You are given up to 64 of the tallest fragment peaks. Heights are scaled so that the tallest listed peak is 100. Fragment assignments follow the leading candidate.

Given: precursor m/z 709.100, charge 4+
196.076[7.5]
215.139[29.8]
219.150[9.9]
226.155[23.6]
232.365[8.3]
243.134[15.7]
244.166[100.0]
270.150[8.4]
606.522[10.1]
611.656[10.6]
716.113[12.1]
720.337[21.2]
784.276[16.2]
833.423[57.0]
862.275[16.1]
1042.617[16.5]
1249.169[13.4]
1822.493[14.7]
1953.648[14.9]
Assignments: y2 +PK (244.166), b7 (720.337), b8 +L (833.423), y2-H2O (226.155)
Leading candidate: KDGGQYALVAAC[Carbamidomethyl]AAGGQGHAMIVEAYPK
Match confidence: 60%
Lower-ranked matches: something unlisted (40%)

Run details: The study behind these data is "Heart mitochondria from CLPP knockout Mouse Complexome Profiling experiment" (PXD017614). The material is from Mus musculus. Experimental condition: material: heart mitochondria; extract: digitonin, BN-PAGE gel slices. The protease here was trypsin. Spectrometer: Q Exactive. These are deconvoluted peaks, so an ion of higher charge, the precursor included, can appear at its 1+ m/z.